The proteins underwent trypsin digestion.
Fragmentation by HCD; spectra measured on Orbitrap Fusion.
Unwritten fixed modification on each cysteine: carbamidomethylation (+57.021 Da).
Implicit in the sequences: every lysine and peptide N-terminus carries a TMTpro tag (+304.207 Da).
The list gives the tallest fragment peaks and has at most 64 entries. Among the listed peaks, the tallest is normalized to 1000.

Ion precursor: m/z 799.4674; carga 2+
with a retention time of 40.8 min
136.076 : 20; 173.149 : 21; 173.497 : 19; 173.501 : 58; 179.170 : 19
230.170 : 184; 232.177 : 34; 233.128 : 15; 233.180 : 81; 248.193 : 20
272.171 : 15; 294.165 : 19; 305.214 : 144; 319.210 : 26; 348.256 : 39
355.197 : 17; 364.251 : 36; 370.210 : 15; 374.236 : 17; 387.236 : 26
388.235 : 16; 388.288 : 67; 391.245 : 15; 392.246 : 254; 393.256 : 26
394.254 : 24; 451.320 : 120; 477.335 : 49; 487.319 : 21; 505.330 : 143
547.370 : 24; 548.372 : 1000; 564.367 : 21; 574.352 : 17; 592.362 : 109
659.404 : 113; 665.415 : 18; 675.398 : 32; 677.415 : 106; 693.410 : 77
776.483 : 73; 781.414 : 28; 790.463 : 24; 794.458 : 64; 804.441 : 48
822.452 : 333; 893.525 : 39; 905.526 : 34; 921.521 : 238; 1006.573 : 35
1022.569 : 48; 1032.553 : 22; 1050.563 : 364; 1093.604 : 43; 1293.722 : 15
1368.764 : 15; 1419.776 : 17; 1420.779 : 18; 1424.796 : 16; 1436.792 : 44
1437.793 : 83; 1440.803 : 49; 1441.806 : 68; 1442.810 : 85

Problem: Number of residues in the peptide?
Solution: It has 9 residues.

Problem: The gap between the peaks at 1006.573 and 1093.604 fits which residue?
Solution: The gap is 87.031, which matches serine (S), residue mass 87.032.

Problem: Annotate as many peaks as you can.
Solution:
* 305.214 = whole tag
* 364.251 = a1
* 392.246 = b1
* 451.320 = y1
* 477.335 = a2
* 487.319 = b2-H2O
* 505.330 = b2
* 548.372 = y2
* 564.367 = a3
* 574.352 = b3-H2O
* 592.362 = b3
* 659.404 = y3-H2O
* 665.415 = a4
* 675.398 = b4-H2O
* 677.415 = y3
* 693.410 = b4
* 776.483 = y4
* 790.463 = p-H2O++
* 794.458 = a5
* 804.441 = b5-H2O
* 822.452 = b5
* 893.525 = a6
* 905.526 = y5
* 921.521 = b6
* 1006.573 = y6
* 1022.569 = a7
* 1032.553 = b7-H2O
* 1050.563 = b7
* 1093.604 = y7

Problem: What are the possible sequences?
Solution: SLSTEVEPK
Estimated probability: 99%

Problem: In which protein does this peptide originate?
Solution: Testis expressed 2 (Tex2, G3V9L1), residues 194 to 202.